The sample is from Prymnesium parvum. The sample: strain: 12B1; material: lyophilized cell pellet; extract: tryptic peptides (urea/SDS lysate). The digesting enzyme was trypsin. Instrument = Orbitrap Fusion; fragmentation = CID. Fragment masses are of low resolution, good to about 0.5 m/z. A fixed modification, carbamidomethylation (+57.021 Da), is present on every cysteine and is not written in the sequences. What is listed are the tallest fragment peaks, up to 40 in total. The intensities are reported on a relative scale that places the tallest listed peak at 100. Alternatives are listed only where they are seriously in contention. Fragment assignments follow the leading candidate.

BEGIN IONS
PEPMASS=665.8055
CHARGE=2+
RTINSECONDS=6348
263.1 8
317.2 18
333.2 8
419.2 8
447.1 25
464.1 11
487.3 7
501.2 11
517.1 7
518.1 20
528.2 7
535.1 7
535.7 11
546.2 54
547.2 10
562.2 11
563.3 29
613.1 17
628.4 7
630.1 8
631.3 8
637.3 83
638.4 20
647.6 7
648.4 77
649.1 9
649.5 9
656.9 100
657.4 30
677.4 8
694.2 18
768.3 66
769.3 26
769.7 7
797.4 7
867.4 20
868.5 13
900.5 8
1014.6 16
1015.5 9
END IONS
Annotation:
b3 317.2
b4-NH3 447.1
b4 464.1
b5-NH3 546.2
b5-NH3+i 547.2
b5 563.3
y5 637.3
y5+i 638.4
parent-H2O²⁺ 656.9
b6-NH3 677.4
b6 694.2
y6 768.3
y6+i 769.3
y7 867.4
y7+i 868.5
y8 1014.6
y8+i 1015.5
Proposed peptide: QGMFVMPFMSR
Confidence in the match: 90%
Modifications: none
Elemental formula: C59H91N15O14S3
Precursor mass error: -5.1 ppm
Intensity explained: 64%
Cleavages seen: 4 of 10
Protein match: Photosystem II CP47 reaction center protein (psbB, Q2WEE6)
Location: 36-46
Protein's organism: Prymnesium parvum
Observed mass: 1329.596 Da
Residues the ladder does not order: Q1-M3, P7-R11